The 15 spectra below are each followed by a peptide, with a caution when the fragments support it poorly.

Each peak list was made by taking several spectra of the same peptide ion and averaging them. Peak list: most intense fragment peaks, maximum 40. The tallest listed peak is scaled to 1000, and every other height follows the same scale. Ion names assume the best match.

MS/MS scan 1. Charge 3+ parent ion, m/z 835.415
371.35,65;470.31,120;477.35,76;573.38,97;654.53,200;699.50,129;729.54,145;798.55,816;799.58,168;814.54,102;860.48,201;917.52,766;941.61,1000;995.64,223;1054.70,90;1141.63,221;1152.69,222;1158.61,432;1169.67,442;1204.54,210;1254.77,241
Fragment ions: 371.35 -> a3+, 654.53 -> a6+, 729.54 -> y7-NH3+, 860.48 -> y8+, 917.52 -> y9+, 995.64 -> b9+, 1054.70 -> a10+, 1141.63 -> a11+, 1152.69 -> b11-NH3+, 1169.67 -> b11+, 1204.54 -> y12-H2O+
Interpretation: IRELAVDPTSSIGTM[Oxidation]GNIGNAEDK - 60%

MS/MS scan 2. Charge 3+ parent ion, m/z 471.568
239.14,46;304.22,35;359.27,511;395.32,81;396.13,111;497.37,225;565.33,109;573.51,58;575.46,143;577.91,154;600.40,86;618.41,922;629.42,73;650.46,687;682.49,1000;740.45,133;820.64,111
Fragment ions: 359.27 -> y3+, 650.46 -> y10++, 682.49 -> y5+
Interpretation: IFGM[Oxidation]EHWHALR - 90%
Formula: C65H93N19O15S
Calculated mass: 1411.6819 Da
Backbone bonds with an ion: 3 of 10

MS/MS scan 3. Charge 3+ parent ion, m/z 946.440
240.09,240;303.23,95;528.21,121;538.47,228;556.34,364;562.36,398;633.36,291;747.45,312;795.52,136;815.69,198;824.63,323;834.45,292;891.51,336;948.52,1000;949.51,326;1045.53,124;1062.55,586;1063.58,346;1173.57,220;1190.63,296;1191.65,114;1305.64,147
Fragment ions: 240.09 -> b2-NH3+, 303.23 -> y3+, 538.47 -> b5-H2O+, 556.34 -> b5+, 562.36 -> y6+, 633.36 -> y7+, 747.45 -> y8+, 795.52 -> b7-NH3+, 815.69 -> b14-H2O++, 824.63 -> b14++, 834.45 -> y9+, 891.51 -> y10+, 948.52 -> y11+, 1045.53 -> y12-NH3+, 1062.55 -> y12+, 1063.58 -> y12+ isotope, 1173.57 -> y13-NH3+, 1190.63 -> y13+, 1191.65 -> y13+ isotope, 1305.64 -> y14+
Interpretation: KQEGLKQQYNGEEDQNGGSNATTGGAR - 90%
Formula: C113H181N39O47
Calculated mass: 2836.2972 Da
Backbone bonds with an ion: 11 of 26

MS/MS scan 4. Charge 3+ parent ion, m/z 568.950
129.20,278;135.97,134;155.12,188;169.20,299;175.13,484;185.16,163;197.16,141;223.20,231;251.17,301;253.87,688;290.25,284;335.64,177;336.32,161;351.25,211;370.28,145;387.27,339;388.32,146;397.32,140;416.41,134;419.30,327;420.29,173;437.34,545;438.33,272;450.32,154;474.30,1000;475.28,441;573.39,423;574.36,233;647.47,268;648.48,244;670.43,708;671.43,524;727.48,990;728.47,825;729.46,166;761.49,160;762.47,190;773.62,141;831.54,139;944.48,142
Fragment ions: 175.13 -> y1+, 223.20 -> a2+, 251.17 -> b2+, 290.25 -> y2+, 370.28 -> y3-NH3+, 387.27 -> y3+, 416.41 -> b7-H2O++, 419.30 -> b3-H2O+, 437.34 -> b3+, 474.30 -> y4+, 573.39 -> y5+, 647.47 -> b5+, 670.43 -> y6+, 727.48 -> y7+, 762.47 -> b6+
Interpretation: HIWPLN[Deamidated]SEGPVSPDR - 99%
Formula: C76H113N21O24
Calculated mass: 1703.8267 Da
Backbone bonds with an ion: 11 of 14

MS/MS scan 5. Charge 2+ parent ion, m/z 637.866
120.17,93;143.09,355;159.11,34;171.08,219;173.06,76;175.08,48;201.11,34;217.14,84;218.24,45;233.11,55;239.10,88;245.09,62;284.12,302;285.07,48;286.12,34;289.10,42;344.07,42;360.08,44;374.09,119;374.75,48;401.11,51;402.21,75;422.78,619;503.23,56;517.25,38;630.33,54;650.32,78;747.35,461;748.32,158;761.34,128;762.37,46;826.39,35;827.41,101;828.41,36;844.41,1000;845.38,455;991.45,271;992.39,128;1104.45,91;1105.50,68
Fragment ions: 120.17 -> imm. F, 143.09 -> a2+, 171.08 -> b2+, 175.08 -> y1+, 284.12 -> b3+, 374.09 -> y6++, 402.21 -> y3+, 422.78 -> y7++, 503.23 -> y4+, 650.32 -> y5+, 747.35 -> y6+, 748.32 -> y6+ isotope, 826.39 -> y7-H2O+, 827.41 -> y7-NH3+, 828.41 -> y7-NH3+ isotope, 844.41 -> y7+, 845.38 -> y7+ isotope, 991.45 -> y8+, 992.39 -> y8+ isotope, 1104.45 -> y9+, 1105.50 -> y9+ isotope
Interpretation: GLIFPPFTNIR - 99%
Formula: C62H95N15O14
Calculated mass: 1273.7183 Da
Backbone bonds with an ion: 8 of 10

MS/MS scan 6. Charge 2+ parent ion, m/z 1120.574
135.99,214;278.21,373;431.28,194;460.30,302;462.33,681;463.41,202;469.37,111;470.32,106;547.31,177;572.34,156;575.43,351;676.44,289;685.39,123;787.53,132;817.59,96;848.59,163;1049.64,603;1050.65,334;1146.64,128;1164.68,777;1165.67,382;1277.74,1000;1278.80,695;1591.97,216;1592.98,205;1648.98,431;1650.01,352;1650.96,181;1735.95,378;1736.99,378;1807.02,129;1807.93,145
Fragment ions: 135.99 -> imm. Y, 462.33 -> y4+, 463.41 -> y4+ isotope, 575.43 -> y5+, 676.44 -> y6+, 787.53 -> y16-H2O++, 1049.64 -> y10+, 1050.65 -> y10+ isotope, 1146.64 -> y11-H2O+, 1164.68 -> y11+, 1165.67 -> y11+ isotope, 1277.74 -> y12+, 1278.80 -> y12+ isotope, 1591.97 -> y16+, 1592.98 -> y16+ isotope, 1648.98 -> y17+, 1650.01 -> y17+ isotope, 1735.95 -> y18+, 1736.99 -> y18+ isotope, 1807.02 -> y19+, 1807.93 -> y19+ isotope
Interpretation: GVNYASGGSGILDTTGNTITLTK - 90%
Formula: C95H158N26O36
Calculated mass: 2239.1332 Da
Backbone bonds with an ion: 10 of 22

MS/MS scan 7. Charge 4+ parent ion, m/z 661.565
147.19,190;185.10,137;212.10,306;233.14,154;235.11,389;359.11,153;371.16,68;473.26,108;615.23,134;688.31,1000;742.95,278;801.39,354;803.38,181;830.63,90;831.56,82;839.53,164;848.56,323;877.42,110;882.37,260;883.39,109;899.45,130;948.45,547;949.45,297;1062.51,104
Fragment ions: 147.19 -> y1+, 235.11 -> b2+, 359.11 -> b8-H2O++, 615.23 -> b17+++, 688.31 -> y6+, 742.95 -> b14++, 801.39 -> y7+, 839.53 -> b16-H2O++, 848.56 -> b16++, 882.37 -> b9+, 883.39 -> b9+ isotope, 948.45 -> y8+, 949.45 -> y8+ isotope, 1062.51 -> y9+
Interpretation: HPEGSGIGFKEEDTPNFIGSFYSK - 90%
Formula: C120H171N29O39
Calculated mass: 2642.2289 Da
Backbone bonds with an ion: 8 of 23

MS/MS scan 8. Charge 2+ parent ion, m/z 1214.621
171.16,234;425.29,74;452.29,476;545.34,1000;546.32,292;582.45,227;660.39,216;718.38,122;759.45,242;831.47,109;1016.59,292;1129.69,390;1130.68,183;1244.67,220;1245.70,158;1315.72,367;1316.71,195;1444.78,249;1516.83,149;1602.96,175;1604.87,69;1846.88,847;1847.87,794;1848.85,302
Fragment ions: 171.16 -> b2+, 452.29 -> b5-NH3+, 545.34 -> y5+, 546.32 -> y5+ isotope, 582.45 -> b6+, 660.39 -> y6+, 759.45 -> y7+, 1016.59 -> y10+, 1129.69 -> y11+, 1130.68 -> y11+ isotope, 1244.67 -> y12+, 1245.70 -> y12+ isotope, 1315.72 -> y13+, 1316.71 -> y13+ isotope, 1444.78 -> y14+, 1602.96 -> y16+, 1846.88 -> y18+, 1847.87 -> y18+ isotope
Interpretation: GLGLQLPFSAEADLSGLVDSPEGR - 90%
Formula: C106H170N28O37
Calculated mass: 2427.2282 Da
Backbone bonds with an ion: 11 of 23

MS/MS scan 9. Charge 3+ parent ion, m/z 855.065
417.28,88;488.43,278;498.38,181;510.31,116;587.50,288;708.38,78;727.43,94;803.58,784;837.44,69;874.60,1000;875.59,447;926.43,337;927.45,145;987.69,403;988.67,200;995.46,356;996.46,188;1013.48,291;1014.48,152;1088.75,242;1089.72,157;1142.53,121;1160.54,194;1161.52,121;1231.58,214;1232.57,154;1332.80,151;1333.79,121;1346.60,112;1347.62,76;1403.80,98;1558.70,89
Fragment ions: 488.43 -> y4+, 510.31 -> b5+, 587.50 -> y5+, 708.38 -> b7-H2O+, 803.58 -> y7+, 837.44 -> b8-H2O+, 874.60 -> y8+, 875.59 -> y8+ isotope, 926.43 -> b9+, 927.45 -> b9+ isotope, 987.69 -> y9+, 988.67 -> y9+ isotope, 995.46 -> b10-H2O+, 996.46 -> b10-H2O+ isotope, 1013.48 -> b10+, 1014.48 -> b10+ isotope, 1088.75 -> y10+, 1089.72 -> y10+ isotope, 1142.53 -> b11-H2O+, 1160.54 -> b11+, 1161.52 -> b11+ isotope, 1231.58 -> b12+, 1232.57 -> b12+ isotope, 1332.80 -> y12+, 1333.79 -> y12+ isotope, 1346.60 -> b13+, 1347.62 -> b13+ isotope, 1403.80 -> y13+, 1558.70 -> b15-H2O+
Interpretation: HEGDASEEASFADETLASEVVLTR - 99%
Formula: C107H167N29O44
Calculated mass: 2562.1722 Da
Backbone bonds with an ion: 12 of 23

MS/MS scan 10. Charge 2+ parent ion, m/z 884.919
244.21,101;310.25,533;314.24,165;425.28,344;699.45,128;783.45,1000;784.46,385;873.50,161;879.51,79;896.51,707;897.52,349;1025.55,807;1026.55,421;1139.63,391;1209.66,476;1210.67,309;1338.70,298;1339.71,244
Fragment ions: 310.25 -> y2+, 425.28 -> y3+, 783.45 -> y7+, 784.46 -> y7+ isotope, 873.50 -> b8+, 879.51 -> y8-NH3+, 896.51 -> y8+, 897.52 -> y8+ isotope, 1025.55 -> y9+, 1026.55 -> y9+ isotope, 1209.66 -> y11+, 1210.67 -> y11+ isotope, 1338.70 -> y12+, 1339.71 -> y12+ isotope
Interpretation: GMLEEALEIATDADYK - 90%
Formula: C76H121N17O29S
Calculated mass: 1767.8237 Da
Backbone bonds with an ion: 7 of 15

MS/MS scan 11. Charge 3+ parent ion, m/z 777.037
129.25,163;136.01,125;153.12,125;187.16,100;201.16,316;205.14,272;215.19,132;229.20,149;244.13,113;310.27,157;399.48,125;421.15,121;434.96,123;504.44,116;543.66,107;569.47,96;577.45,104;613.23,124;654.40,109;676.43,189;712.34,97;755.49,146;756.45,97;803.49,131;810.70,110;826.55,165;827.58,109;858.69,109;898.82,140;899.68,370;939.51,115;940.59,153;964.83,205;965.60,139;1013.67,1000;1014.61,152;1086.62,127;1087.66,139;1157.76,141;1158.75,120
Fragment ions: 129.25 -> y1-H2O+, 136.01 -> imm. Y, 187.16 -> b2-H2O+, 201.16 -> b4++, 205.14 -> b2+, 310.27 -> y2+, 504.44 -> a5+, 577.45 -> b12-H2O++, 676.43 -> y19+++, 899.68 -> y17++, 940.59 -> y8+, 1013.67 -> y19++, 1087.66 -> y9+
Interpretation: FGVPMGYGGPHAAFLATSQ[Deamidated]EYK - 90%
Formula: C108H153N25O31S
Calculated mass: 2328.0885 Da
Backbone bonds with an ion: 7 of 21

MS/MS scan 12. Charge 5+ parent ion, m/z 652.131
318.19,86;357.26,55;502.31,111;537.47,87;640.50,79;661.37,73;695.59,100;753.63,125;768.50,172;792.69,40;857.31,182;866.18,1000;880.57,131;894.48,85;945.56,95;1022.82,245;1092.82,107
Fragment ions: 318.19 -> b3-H2O+, 537.47 -> y9++, 640.50 -> a6+, 857.31 -> y15-H2O++ or y15-NH3++, 866.18 -> y15++, 880.57 -> b8+, 1022.82 -> y18++, 1092.82 -> b20++
Interpretation: HVVFGQVLEGM[Oxidation]DVVSLIESQETDRGDRPK - 60%

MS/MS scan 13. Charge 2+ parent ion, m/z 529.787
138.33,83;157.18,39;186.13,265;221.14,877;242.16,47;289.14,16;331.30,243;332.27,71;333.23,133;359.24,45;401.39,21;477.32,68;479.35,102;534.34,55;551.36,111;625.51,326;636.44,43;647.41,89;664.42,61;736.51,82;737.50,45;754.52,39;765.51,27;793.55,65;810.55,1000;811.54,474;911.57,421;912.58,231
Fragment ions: 221.14 -> a2+, 242.16 -> y2-H2O+, 289.14 -> b3-NH3+, 331.30 -> y3+, 625.51 -> y5+, 736.51 -> y6-NH3+, 737.50 -> y6-NH3+ isotope, 793.55 -> y7-NH3+, 810.55 -> y7+, 811.54 -> y7+ isotope, 911.57 -> y8+, 912.58 -> b8+
Interpretation: FTGQFFALK - 99%
Formula: C53H75N11O12
Calculated mass: 1057.5597 Da
Backbone bonds with an ion: 5 of 8

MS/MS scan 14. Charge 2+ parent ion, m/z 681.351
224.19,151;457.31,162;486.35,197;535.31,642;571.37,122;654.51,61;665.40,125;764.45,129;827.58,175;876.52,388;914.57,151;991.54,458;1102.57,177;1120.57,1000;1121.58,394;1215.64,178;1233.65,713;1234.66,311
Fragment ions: 224.19 -> b2-H2O+, 486.35 -> b4+, 535.31 -> y4+, 571.37 -> a5+, 827.58 -> b7+, 876.52 -> y7+, 914.57 -> b8+, 991.54 -> y8+, 1102.57 -> y9-H2O+, 1120.57 -> y9+, 1121.58 -> y9+ isotope, 1215.64 -> b10+, 1233.65 -> y10+, 1234.66 -> y10+ isotope
Interpretation: KLEDLVESWDK - 99%
Formula: C61H96N14O21
Calculated mass: 1360.6874 Da
Backbone bonds with an ion: 7 of 10

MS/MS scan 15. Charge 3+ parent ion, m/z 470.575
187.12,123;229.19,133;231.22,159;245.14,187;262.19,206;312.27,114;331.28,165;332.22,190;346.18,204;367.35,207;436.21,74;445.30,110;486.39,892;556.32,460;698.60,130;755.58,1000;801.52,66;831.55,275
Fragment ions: 187.12 -> b3++, 245.14 -> y2-NH3+, 262.19 -> y2+, 331.28 -> y3-H2O+, 332.22 -> y3-NH3+, 486.39 -> b4+, 556.32 -> b5-NH3+, 831.55 -> b7+
Interpretation: FKPLSEEVMSSR - 90%
Formula: C61H100N16O20S
Calculated mass: 1408.7021 Da
Backbone bonds with an ion: 4 of 11

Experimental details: Species of origin: Zea mays. Fragmentation: HCD. The fragment scans are low resolution (about ±0.5 m/z).